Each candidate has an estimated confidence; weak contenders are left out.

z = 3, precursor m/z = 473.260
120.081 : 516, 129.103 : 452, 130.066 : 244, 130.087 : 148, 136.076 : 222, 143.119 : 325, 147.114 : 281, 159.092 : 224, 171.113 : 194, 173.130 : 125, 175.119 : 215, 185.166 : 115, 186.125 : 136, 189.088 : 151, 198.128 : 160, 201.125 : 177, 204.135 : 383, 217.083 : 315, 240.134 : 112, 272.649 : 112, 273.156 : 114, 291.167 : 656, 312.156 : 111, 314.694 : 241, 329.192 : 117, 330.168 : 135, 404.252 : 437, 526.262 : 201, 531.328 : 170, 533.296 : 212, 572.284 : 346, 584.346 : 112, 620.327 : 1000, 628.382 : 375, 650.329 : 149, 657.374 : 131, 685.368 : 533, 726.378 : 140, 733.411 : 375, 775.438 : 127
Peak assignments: y1 = 147.114; y2 = 204.135; y3 = 291.167; y4 = 404.252; y5 = 533.296; y6 = 620.327; y7 = 733.411; b4 = 572.284; b5 = 685.368; y1-18 = 129.103; y1-17 = 130.087; y2-18 = 186.125; y3-18 = 273.156; b2-17 = 240.134; a5 = 657.374; LS-28 internal = 173.130; SE-28 internal = 189.088; LS internal = 201.125; SE internal = 217.083; LSE-18 internal = 312.156; LSE internal = 330.168; imm. W = 159.092
What it could be:
- KQEWLLSELSGK (0.99)
Modifications: none
Elemental formula: C64H104N16O20
Calculated mass: 1416.7613 Da
Explained intensity: 64%
Cleavages seen: 8 of 11
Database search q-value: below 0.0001
Observed mass: 1416.758 Da
Stretches of unproven order: K1-W4

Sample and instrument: The proteins underwent trypsin digestion. The method of fragmentation was HCD.